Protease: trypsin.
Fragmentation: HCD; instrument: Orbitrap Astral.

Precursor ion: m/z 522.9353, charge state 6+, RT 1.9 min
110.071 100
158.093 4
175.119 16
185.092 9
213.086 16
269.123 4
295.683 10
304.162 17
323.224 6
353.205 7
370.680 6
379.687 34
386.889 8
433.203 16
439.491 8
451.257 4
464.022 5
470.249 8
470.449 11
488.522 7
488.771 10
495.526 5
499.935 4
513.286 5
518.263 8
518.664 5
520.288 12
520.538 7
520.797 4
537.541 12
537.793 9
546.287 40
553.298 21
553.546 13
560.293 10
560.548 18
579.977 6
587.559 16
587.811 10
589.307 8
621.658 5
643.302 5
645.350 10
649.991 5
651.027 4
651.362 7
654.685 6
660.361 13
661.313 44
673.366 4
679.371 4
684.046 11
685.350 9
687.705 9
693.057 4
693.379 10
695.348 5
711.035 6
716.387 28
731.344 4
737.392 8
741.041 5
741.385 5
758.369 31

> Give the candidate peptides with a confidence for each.
[TMTpro]-ERPVDREPVDREPVVC[Carbamidomethyl]HPDLEER, probability 99%

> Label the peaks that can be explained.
{"110.07": "imm. H", "158.09": "y1-NH3", "175.12": "y1", "185.09": "int(PD-CO)", "213.09": "int(PD)", "295.68": "b2^2", "304.16": "y2", "353.21": "b6^3", "370.68": "y6-H2O^2", "379.69": "y6^2", "433.20": "y3", "451.26": "b5^2", "499.94": "b10^3", "520.80": "b6-NH3^2", "546.29": "y4", "643.30": "y5-H2O", "660.36": "b14^3", "661.31": "y5", "693.38": "b15^3", "731.34": "y12-H2O^2", "758.37": "y6"}

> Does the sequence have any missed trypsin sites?
2 skipped, after R6 and R11.

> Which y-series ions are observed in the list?
y1, y2, y3, y4, y5 and y6.

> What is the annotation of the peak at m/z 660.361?
The annotation at m/z 660.361 is b14^3, which stands for the first 14 residues (ERPVDREPVDREPV), charge 3+.

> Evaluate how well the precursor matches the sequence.
That is an error of -2.0 ppm, since the calculated m/z is 522.9363.